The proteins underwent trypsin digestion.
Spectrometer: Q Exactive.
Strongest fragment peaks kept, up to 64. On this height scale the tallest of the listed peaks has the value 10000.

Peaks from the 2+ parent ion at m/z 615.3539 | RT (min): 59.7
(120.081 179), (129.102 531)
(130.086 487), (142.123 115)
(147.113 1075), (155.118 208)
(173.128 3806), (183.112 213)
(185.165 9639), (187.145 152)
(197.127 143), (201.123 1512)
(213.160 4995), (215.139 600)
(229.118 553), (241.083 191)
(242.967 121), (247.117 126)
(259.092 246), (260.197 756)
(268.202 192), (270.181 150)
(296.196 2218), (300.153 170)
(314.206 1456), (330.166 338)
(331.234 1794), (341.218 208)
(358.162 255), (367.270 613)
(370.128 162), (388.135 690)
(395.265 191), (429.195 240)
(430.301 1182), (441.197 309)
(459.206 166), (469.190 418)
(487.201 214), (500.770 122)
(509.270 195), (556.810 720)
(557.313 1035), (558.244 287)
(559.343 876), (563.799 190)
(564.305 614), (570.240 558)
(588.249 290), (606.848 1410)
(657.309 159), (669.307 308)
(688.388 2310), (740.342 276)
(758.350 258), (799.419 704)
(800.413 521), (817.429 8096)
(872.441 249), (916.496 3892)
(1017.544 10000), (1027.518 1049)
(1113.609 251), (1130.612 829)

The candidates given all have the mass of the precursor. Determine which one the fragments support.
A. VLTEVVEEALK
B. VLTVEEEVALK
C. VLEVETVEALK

The answer is VLTVEEEVALK, option B. The matched b and y ions number 10 for A, 12 for B and 8 for C.

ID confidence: 0.99
Ion assignments: 147.113 [y1 +K], 260.197 [y2 +L], 331.234 [y3 +A], 430.301 [y4 +V], 559.343 [y5 +E], 688.388 [y6 +E], 817.429 [y7 +E], 916.496 [y8 +V], 1017.544 [y9 +T], 509.270 [y9²⁺], 213.160 [b2 +VL], 314.206 [b3 +T], 129.102 [y1-H2O], 130.086 [y1-NH3], 799.419 [y7-H2O], 1113.609 [y10-NH3], 556.810 [y10-H2O²⁺], 296.196 [b3-H2O], 395.265 [b4-H2O], 185.165 [a2], 173.128 [TV-CO internal], 183.112 [TV-H2O internal], 187.145 [LT-CO internal], 197.127 [LT-H2O internal], 201.123 [TV internal], 215.139 [LT internal], 229.118 [VE internal], 241.083 [EE-H2O internal], 259.092 [EE internal], 300.153 [EVA internal], 330.166 [TVE internal], 358.162 [VEE internal], 388.135 [EEE internal], 429.195 [EEVA internal], 459.206 [TVEE internal], 487.201 [VEEE internal]